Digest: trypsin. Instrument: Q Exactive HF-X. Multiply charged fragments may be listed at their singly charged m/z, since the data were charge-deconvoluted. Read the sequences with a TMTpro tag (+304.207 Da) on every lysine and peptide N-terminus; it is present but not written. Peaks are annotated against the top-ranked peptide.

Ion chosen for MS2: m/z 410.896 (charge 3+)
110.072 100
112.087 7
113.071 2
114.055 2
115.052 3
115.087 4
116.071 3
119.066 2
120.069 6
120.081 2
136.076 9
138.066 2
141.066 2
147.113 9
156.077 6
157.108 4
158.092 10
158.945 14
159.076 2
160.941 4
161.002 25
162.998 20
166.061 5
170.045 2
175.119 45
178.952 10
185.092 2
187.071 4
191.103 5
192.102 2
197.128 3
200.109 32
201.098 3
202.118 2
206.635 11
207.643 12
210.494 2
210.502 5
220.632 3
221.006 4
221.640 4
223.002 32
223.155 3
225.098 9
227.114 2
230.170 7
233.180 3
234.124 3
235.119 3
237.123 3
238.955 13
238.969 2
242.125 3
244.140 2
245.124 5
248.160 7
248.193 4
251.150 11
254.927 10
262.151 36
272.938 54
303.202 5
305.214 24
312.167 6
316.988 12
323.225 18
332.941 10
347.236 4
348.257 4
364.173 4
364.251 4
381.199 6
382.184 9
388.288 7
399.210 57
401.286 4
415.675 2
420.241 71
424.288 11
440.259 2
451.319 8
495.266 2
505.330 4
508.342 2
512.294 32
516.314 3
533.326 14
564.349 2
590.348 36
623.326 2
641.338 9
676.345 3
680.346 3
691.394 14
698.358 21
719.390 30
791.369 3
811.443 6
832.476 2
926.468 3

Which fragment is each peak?
110.07 Imm-H
420.24 b1
399.21 y3
175.12 y1
262.15 y2
590.35 b3
200.11 y3^2
512.29 y4
719.39 b4
305.21 tag ion
698.36 y6
533.33 b2
691.39 a4
251.15 int. IH
158.09 y1-NH3
225.10 int. HS
641.34 y5
382.18 y3-NH3
112.09 Imm-R-NH3
381.20 y3-H2O
312.17 y5-H2O^2
811.44 y7
191.10 y3-H2O^2
245.12 y2-NH3
505.33 a2
187.07 int. GE
157.11 y1-H2O
680.35 y6-H2O
223.16 int. IH-CO
623.33 y5-H2O
244.14 y2-H2O
832.48 b5
159.08 int. GE-CO
495.27 y4-NH3

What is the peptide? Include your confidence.
* DLGEIHSR - 99%